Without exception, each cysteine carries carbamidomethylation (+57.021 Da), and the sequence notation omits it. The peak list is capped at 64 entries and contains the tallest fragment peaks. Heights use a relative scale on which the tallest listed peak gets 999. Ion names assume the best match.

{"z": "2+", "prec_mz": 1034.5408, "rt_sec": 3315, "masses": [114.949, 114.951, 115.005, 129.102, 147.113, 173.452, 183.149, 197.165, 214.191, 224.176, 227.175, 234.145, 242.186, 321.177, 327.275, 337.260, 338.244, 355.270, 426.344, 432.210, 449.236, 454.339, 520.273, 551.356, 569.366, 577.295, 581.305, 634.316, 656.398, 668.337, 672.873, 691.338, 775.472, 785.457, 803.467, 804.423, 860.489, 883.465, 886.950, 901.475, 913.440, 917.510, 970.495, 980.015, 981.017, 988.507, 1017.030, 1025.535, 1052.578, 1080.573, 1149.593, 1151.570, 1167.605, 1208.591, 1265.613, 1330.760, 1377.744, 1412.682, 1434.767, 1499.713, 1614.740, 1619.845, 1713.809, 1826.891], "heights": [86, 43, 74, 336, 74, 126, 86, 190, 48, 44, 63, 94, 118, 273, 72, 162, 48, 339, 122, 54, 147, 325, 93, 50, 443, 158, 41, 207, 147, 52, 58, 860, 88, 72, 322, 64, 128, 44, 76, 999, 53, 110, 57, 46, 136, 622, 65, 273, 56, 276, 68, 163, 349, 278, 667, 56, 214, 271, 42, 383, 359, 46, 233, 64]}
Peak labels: 147.11 (y1 +K) | 234.15 (y2 +S) | 321.18 (y3 +S) | 449.24 (y4 +Q) | 520.27 (y5 +A) | 577.30 (y6 +G) | 634.32 (y7 +G) | 691.34 (y8 +G) | 804.42 (y9 +I) | 901.48 (y10 +P) | 988.51 (y11 +S) | 1151.57 (y12 +Y) | 1208.59 (y13 +G) | 1265.61 (y14 +G) | 1412.68 (y15 +F) | 1499.71 (y16 +S) | 1614.74 (y17 +D) | 1713.81 (y18 +V) | 1826.89 (y19 +I) | 970.50 (y20++ +L) | 242.19 (b2 +KL) | 355.27 (b3 +I) | 454.34 (b4 +V) | 569.37 (b5 +D) | 656.40 (b6 +S) | 803.47 (b7 +F) | 860.49 (b8 +G) | 917.51 (b9 +G) | 1080.57 (b10 +Y) | 1167.61 (b11 +S) | 1377.74 (b13 +PI) | 1434.77 (b14 +G) | 1619.85 (b17 +GGA) | 129.10 (y1-H2O) | 432.21 (y4-NH3) | 883.47 (y10-H2O) | 224.18 (b2-H2O) | 337.26 (b3-H2O) | 338.24 (b3-NH3) | 551.36 (b5-H2O) | 785.46 (b7-H2O) | 1149.59 (b11-H2O) | 214.19 (a2) | 327.28 (a3) | 426.34 (a4) | 775.47 (a7) | 1052.58 (a10) | 1025.54 (precursor-H2O++) | 227.18 (int LI)
Best match: KLIVDSFGGYSPIGGGAQSSK
Assignment confidence: high
Modified residues: none | Molecular formula: C92H146N24O30 | Mass error: +1.6 ppm | Backbone bonds with an ion: 20 of 20 | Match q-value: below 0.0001 | Neutral mass: 2067.067 Da | Order not fixed by the main ion series: none

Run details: Organisms in this study: Sulfurospirillum multivorans and Sulfurospirillum cavolei NBRC 109482. Experimental condition: material: cells; extract: crude extract, short SDS gel cleanup. Enzyme: trypsin. MS2 spectra: HCD, acquired on Orbitrap Fusion.